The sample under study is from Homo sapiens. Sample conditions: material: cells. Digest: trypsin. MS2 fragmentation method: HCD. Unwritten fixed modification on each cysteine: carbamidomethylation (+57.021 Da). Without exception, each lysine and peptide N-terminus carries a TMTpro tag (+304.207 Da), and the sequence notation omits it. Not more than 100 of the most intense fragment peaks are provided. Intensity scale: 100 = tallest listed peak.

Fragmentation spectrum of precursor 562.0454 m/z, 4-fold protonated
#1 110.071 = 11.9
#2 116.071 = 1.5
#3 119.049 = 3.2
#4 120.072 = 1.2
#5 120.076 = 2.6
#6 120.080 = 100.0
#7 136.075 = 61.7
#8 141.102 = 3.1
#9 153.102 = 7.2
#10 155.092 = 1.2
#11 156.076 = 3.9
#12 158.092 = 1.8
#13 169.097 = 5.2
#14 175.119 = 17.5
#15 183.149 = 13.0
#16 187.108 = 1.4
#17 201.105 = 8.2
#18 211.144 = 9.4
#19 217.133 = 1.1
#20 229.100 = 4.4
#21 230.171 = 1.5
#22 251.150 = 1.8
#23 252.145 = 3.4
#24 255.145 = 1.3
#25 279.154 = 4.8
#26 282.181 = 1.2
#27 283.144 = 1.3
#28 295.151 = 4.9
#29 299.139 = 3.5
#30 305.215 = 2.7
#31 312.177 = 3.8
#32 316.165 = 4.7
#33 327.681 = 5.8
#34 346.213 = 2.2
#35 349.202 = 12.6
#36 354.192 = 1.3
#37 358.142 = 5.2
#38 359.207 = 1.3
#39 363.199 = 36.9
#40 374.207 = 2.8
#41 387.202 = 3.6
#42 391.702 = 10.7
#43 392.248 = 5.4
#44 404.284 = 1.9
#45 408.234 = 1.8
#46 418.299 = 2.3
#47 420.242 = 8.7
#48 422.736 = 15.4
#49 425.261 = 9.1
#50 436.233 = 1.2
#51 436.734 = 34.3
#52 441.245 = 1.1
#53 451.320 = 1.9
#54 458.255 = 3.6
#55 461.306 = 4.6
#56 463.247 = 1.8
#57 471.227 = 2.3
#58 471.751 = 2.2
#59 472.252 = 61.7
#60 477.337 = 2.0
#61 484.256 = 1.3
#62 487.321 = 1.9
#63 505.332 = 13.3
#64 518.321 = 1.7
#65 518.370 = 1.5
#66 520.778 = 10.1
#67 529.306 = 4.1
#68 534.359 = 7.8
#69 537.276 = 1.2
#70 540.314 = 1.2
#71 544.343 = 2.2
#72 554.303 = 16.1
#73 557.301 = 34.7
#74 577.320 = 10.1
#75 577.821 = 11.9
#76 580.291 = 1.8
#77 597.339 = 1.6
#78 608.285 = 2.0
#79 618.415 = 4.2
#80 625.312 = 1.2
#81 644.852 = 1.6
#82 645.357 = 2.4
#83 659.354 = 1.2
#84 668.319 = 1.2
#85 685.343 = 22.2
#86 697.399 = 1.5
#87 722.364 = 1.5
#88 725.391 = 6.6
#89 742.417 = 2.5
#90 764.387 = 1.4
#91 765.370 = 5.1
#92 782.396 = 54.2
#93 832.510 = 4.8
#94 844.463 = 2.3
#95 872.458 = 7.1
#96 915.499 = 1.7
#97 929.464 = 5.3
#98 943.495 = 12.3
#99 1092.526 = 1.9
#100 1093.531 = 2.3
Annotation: 175.119 [y1 +R] | 312.177 [y2 +H] | 425.261 [y3 +L] | 554.303 [y4 +E] | 685.343 [y5 +M] | 782.396 [y6 +P] | 391.702 [y6^2] | 929.464 [y7 +F] | 1092.526 [y8 +Y] | 420.242 [b1 +D] | 557.301 [b2 +H] | 279.154 [b2^2] | 327.681 [b3^2 +P] | 725.391 [b4 +A] | 363.199 [b4^2] | 872.458 [b5 +F] | 436.734 [b5^2] | 943.495 [b6 +A] | 472.252 [b6^2] | 520.778 [b7^2 +P] | 577.320 [b8^2 +L] | 158.092 [y1-NH3] | 295.151 [y2-NH3] | 408.234 [y3-NH3] | 537.276 [y4-NH3] | 668.319 [y5-NH3] | 764.387 [y6-H2O] | 765.370 [y6-NH3] | 354.192 [b4-H2O^2] | 463.247 [b6-H2O^2] | 392.248 [a1] | 529.306 [a2] | 697.399 [a4] | 844.463 [a5] | 915.499 [a6] | 141.102 [internal PA-CO] | 169.097 [internal PA] | 183.149 [internal PL-CO] | 201.105 [internal PM-CO] | 211.144 [internal PL] | 229.100 [internal PM] | 251.150 [internal LH] | 282.181 [internal APL] | 316.165 [internal PAF] | 358.142 [internal PME] | 374.207 [internal PLY] | 387.202 [internal PAFA] | 471.227 [internal PMEL] | 484.256 [internal PAFAP] | 597.339 [internal PAFAPL] | 608.285 [internal PMELH] | 110.071 [imm H] | 120.080 [imm F] | 136.075 [imm Y] | 305.215 [cleaved tag] | 577.821 [b8^2 13C] | 1093.531 [y8 13C]
Rank 1: DHPAFAPLYFPMELHR
Est. probability: 0.99
Modified residues: only the fixed ones | Formula: C100[13C]7H154N24[15N]2O25S | Theoretical neutral mass: 2244.1475 Da | Mass error: +2.2 ppm | Cleavages seen: 15 of 15 | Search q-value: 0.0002 | Taxon: Homo sapiens | Measured neutral mass: 2244.152 Da | Residues the ladder does not order: none